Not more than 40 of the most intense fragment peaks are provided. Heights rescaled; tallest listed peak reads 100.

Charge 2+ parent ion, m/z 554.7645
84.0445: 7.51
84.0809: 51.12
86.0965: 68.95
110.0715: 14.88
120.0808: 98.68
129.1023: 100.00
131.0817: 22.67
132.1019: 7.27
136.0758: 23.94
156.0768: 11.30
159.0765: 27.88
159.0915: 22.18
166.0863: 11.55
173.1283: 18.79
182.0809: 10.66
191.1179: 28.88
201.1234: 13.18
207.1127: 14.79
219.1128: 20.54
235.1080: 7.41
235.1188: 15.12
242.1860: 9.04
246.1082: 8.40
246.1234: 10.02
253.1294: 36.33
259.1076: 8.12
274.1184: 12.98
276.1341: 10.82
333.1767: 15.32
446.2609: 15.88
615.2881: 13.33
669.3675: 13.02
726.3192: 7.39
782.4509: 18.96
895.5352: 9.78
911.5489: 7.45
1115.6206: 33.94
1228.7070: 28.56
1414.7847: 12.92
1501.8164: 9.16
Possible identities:
  FAFQNTFPH - 99%
Modifications: none
Theoretical neutral mass: 1107.5138 Da
Error: +0.6 ppm
Bond coverage: 4 of 8
Protein match: Spindle assembly abnormal protein 6 homolog (SASS6, Q6UVJ0)
Organism: Homo sapiens
Stretches of unproven order: F1-A2, F3-Q4, N5-F7
Peak labels:
84.0445: 7.51 imm(Q-NH3)
84.0809: 51.12 ?
86.0965: 68.95 ?
110.0715: 14.88 imm(H)
120.0808: 98.68 imm(F)
129.1023: 100.00 ?
131.0817: 22.67 ?
132.1019: 7.27 ?
136.0758: 23.94 ?
156.0768: 11.30 y1
159.0765: 27.88 ?
159.0915: 22.18 ?
166.0863: 11.55 ?
173.1283: 18.79 ?
182.0809: 10.66 ?
191.1179: 28.88 a2
201.1234: 13.18 ?
207.1127: 14.79 ?
219.1128: 20.54 b2
235.1080: 7.41 ?
235.1188: 15.12 y2-H2O
242.1860: 9.04 ?
246.1082: 8.40 ?
246.1234: 10.02 ?
253.1294: 36.33 y2
259.1076: 8.12 ?
274.1184: 12.98 ?
276.1341: 10.82 ?
333.1767: 15.32 ?
446.2609: 15.88 ?
615.2881: 13.33 y5
669.3675: 13.02 ?
726.3192: 7.39 y6-NH3
782.4509: 18.96 ?
895.5352: 9.78 ?
911.5489: 7.45 ?
1115.6206: 33.94 ?
1228.7070: 28.56 ?
1414.7847: 12.92 ?
1501.8164: 9.16 ?

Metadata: Organisms in this study: Homo sapiens and Human immunodeficiency virus 1. The workflow contained no protease digestion step. Which instrument? Q Exactive HF.